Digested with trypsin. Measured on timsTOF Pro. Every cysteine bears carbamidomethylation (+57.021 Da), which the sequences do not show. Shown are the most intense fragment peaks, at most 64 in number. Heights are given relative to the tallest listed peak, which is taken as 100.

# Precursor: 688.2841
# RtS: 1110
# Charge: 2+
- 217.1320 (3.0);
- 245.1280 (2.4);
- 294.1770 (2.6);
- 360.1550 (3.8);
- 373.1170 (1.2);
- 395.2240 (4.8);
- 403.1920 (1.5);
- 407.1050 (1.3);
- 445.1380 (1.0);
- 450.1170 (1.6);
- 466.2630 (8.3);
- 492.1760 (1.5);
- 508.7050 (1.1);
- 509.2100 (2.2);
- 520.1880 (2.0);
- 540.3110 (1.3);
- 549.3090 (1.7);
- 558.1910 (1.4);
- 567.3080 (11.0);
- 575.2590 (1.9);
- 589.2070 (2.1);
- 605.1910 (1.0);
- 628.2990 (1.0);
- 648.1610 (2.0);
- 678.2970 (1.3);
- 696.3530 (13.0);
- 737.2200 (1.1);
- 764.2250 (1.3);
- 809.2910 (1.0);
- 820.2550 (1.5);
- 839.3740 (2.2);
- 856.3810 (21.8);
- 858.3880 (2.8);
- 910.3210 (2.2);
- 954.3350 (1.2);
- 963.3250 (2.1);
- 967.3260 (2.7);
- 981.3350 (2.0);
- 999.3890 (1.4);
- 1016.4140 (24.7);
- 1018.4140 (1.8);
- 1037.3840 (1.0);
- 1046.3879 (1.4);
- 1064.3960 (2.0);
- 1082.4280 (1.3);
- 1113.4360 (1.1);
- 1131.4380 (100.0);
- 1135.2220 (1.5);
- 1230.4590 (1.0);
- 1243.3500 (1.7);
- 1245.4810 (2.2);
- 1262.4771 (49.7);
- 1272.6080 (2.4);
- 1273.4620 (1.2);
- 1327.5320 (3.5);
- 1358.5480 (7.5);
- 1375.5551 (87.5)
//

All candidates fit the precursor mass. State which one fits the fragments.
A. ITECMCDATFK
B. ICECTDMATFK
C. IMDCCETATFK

Option C: IMDCCETATFK. Matching the b and y ions to the spectrum gives 6 for A, 6 for B and 15 for C.

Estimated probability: 99%
Assignments:
1131.4380	y9
1375.5551	prec
1262.4771	y10
1016.4140	y8
856.3810	y7
696.3530	y6
567.3080	y5
466.2630	y4
395.2240	y3
360.1550	b3
217.1320	a2
294.1770	y2
245.1280	b2
910.3210	b7
963.3250	b8-H2O
520.1880	b4
1064.3960	b9-H2O
981.3350	b8
549.3090	y5-H2O
999.3890	y8-NH3
407.1050	internal-MDC
508.7050	y8++
1113.4360	y9-H2O